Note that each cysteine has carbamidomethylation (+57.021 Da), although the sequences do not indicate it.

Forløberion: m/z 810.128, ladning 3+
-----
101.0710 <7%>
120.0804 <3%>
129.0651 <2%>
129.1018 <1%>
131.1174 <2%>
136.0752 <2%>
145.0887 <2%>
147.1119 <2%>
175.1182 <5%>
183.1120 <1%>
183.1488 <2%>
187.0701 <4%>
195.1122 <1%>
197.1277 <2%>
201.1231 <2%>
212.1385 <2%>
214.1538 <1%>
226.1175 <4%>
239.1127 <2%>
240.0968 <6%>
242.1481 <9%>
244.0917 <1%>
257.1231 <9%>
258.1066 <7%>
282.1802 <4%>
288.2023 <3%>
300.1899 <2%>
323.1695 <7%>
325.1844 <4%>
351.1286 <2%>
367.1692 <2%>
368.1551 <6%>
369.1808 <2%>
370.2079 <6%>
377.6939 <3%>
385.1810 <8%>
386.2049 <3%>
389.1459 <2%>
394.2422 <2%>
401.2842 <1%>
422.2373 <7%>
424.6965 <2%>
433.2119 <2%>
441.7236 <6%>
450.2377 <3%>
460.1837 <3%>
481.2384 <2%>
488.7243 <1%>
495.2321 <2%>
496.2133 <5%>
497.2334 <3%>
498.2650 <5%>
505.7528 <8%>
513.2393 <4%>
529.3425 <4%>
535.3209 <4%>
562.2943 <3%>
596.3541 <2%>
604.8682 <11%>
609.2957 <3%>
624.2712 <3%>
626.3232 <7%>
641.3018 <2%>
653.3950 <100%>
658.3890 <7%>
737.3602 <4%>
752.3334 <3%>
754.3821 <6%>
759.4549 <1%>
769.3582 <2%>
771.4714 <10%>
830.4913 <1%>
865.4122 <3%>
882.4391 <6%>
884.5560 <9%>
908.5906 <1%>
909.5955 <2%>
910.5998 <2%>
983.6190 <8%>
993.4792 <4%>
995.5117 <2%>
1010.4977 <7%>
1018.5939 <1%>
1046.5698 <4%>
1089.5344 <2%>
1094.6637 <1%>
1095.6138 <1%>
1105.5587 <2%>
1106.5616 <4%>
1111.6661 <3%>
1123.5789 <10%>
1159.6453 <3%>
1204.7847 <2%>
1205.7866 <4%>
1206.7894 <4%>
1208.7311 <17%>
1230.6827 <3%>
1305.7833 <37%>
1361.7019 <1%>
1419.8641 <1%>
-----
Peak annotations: {"y1": 175.1182, "y2": 288.2023, "y3": 401.2842, "y4": 529.3425, "y5": 658.3890, "y6": 771.4714, "y7": 884.5560, "y8": 983.6190, "y10": 1208.7311, "y10^2": 604.8682, "y11": 1305.7833, "y11^2": 653.3950, "b2": 242.1481, "b3": 370.2079, "b4": 498.2650, "b5": 626.3232, "b6": 754.3821, "b7": 882.4391, "b8": 1010.4977, "b9": 1123.5789, "y9-NH3": 1094.6637, "y10-NH3^2": 596.3541, "b4-NH3": 481.2384, "b5-NH3": 609.2957, "b6-NH3": 737.3602, "b7-NH3": 865.4122, "b8-NH3": 993.4792, "b9-H2O": 1105.5587, "b9-NH3": 1106.5616, "a2": 214.1538, "int. PP": 195.1122, "int. PQ": 226.1175, "int. EQ-H2O": 240.0968, "int. QQ": 257.1231, "int. EQ": 258.1066, "int. PPQ": 323.1695, "int. PQV": 325.1844, "int. QQQ": 385.1810, "int. PPQV": 422.2373, "int. QQQQ": 513.2393, "int. PPQVL": 535.3209, "imm Q": 101.0710}
Rank 1: LQQQQQQQLPPQVLLEQLLR
Est. probability: 99%
Competing matches: none close
PTMs: none
Chemical formula: C107H182N32O32
Calculated monoisotopic mass: 2427.3598 Da
Cleavages seen: 17 of 19
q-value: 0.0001
Taxon: Marchantia polymorpha
Observed mass: 2427.362 Da
Residues the ladder does not order: L1-Q2, P11-Q12

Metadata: The analysed material came from Marchantia polymorpha. Conditions of this sample: run type: fraction series; material: thallus with rhizoids; pooled conditions: Tak-1, Tak-2, Mpfer-1, Mpmri-1; extract: strong cation exchange fractionation; fraction: SCX fraction 5. Digested with trypsin. Run on Q Exactive Plus, fragmented with HCD.